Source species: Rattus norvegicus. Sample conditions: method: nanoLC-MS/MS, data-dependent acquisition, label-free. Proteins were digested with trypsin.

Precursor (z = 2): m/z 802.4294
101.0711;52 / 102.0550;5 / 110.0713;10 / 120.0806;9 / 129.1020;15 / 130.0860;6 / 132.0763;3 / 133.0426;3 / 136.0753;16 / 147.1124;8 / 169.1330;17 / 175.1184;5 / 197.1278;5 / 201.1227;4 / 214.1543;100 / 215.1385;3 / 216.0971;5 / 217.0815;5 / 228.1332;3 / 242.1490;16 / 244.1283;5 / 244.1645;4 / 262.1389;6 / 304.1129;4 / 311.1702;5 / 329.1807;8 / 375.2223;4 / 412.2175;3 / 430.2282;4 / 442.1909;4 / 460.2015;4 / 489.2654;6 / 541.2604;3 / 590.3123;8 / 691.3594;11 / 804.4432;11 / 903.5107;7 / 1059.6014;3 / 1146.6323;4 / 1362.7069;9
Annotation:
- a1+, 101.0711
- immonium E, 102.0550
- y1-H2O+, 129.1020
- y1-NH3+, 130.0860
- y1+, 147.1124
- internal LT-H2O, 197.1278
- internal IS, 201.1227
- a2+, 214.1543
- internal LT, 215.1385
- internal TN, 216.0971
- internal SE, 217.0815
- internal NL, 228.1332
- b2+, 242.1490
- y2-H2O+, 244.1283
- y2+, 262.1389
- internal SES, 304.1129
- b3-H2O+, 311.1702
- b3+, 329.1807
- y3+, 375.2223
- internal LTTN, 430.2282
- y4+, 489.2654
- y5+, 590.3123
- y6+, 691.3594
- y7+, 804.4432
- y8+, 903.5107
- y10+, 1059.6014
- y11+, 1146.6323
- y13+, 1362.7069
Candidate peptides:
1. [Carbamidomethyl]-AISESGVVLTTNLDK - 70%